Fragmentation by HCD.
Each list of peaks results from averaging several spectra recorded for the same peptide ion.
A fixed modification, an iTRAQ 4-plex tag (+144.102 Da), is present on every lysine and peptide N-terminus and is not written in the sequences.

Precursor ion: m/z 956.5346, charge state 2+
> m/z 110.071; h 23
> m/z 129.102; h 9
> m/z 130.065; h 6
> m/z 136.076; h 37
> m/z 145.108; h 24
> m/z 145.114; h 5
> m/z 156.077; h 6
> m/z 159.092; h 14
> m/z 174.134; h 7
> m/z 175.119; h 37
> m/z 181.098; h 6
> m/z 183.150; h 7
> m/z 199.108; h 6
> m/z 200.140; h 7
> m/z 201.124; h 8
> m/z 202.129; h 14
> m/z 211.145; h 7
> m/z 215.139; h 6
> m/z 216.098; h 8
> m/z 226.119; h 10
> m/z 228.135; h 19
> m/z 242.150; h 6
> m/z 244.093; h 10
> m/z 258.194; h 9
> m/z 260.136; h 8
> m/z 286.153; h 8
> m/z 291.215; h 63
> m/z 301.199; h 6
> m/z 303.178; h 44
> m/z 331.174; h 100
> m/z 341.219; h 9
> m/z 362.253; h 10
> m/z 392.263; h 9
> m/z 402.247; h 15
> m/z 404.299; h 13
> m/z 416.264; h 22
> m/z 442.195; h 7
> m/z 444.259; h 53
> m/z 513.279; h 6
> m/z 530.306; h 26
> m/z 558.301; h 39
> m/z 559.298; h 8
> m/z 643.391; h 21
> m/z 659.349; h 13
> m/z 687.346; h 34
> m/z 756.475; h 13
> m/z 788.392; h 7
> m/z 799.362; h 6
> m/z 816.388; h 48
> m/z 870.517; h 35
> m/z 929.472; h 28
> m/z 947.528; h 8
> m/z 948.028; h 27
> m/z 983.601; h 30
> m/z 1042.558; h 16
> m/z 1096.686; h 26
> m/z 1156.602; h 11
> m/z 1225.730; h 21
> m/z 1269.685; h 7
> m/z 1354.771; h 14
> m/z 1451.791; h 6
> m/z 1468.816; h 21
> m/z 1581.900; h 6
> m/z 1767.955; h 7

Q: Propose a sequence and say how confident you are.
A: GEINEELLNIIQVQR [99%]

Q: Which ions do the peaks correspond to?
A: y1 (175.119), y2 (303.178), y3 (402.247), y4 (530.306), y5 (643.391), y6 (756.475), y7 (870.517), y8 (983.601), y9 (1096.686), y10 (1225.730), y11 (1354.771), y12 (1468.816), y13 (1581.900), b1 (202.129), b2 (331.174), b3 (444.259), b4 (558.301), b5 (687.346), b6 (816.388), b7 (929.472), b8 (1042.558), b9 (1156.602), b10 (1269.685), y2-NH3 (286.153), y4-NH3 (513.279), y12-NH3 (1451.791), b6-NH3 (799.362), a1 (174.134), a3 (416.264), a5 (659.349), a6 (788.392), precursor-H2O++ (947.528), precursor-NH3++ (948.028), int. IN-CO (200.140), int. NE-CO (216.098), int. IN (228.135), int. IQ (242.150), int. NE (244.093), int. LLN (341.219), whole tag (145.108), b4 iso1 (559.298)